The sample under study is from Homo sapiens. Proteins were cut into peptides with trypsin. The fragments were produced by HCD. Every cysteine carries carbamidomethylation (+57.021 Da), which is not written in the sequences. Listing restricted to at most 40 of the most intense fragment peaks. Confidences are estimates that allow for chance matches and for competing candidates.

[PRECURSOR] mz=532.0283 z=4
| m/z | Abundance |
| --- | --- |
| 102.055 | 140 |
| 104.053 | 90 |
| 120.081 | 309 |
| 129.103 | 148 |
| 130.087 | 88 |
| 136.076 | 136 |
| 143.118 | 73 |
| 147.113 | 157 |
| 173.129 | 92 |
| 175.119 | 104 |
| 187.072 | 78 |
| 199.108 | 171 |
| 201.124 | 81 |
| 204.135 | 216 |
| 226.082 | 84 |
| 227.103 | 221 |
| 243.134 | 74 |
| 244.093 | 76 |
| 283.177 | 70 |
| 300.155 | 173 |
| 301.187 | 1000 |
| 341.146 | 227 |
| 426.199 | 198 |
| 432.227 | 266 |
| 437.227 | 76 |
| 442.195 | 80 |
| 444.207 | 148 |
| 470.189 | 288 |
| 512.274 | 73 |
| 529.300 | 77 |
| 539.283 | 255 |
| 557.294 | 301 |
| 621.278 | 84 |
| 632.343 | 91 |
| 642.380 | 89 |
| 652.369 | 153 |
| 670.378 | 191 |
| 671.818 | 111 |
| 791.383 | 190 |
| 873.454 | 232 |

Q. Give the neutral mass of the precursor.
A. The neutral mass is 2124.084 Da, from (m/z − 1.00728) × 4.

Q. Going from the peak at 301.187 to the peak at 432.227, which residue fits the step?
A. The difference is 131.040, which corresponds to methionine (M), residue mass 131.040.

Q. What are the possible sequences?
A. SGLGELILPENEPGSSIMPGK
Confidence in the match: 99%

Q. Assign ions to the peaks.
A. 147.113 = y_1 +K | 204.135 = y_2 +G | 301.187 = y_3 +P | 432.227 = y_4 +M | 632.343 = y_6 +SI | 873.454 = y_9 +PGS | 437.227 = y_9++ | 671.818 = y_13++ | 444.207 = b_5 | 557.294 = b_6 +L | 670.378 = b_7 +I | 129.103 = y_1-H2O | 130.087 = y_1-NH3 | 283.177 = y_3-H2O | 426.199 = b_5-H2O | 539.283 = b_6-H2O | 652.369 = b_7-H2O | 529.300 = a_6 | 642.380 = a_7 | 173.129 = internal-SI-CO | 187.072 = internal-GE | 199.108 = internal-PE-CO | 201.124 = internal-SI | 226.082 = internal-EN-H2O | 227.103 = internal-PE | 243.134 = internal-EL | 244.093 = internal-EN | 300.155 = internal-LGE | 341.146 = internal-PEN | 470.189 = internal-PENE | 102.055 = imm. E | 104.053 = imm. M

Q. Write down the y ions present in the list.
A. y1, y2, y3, y4, y6, y9 and y13.

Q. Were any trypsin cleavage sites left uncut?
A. Count: 0.

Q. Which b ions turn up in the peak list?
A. b5, b6 and b7.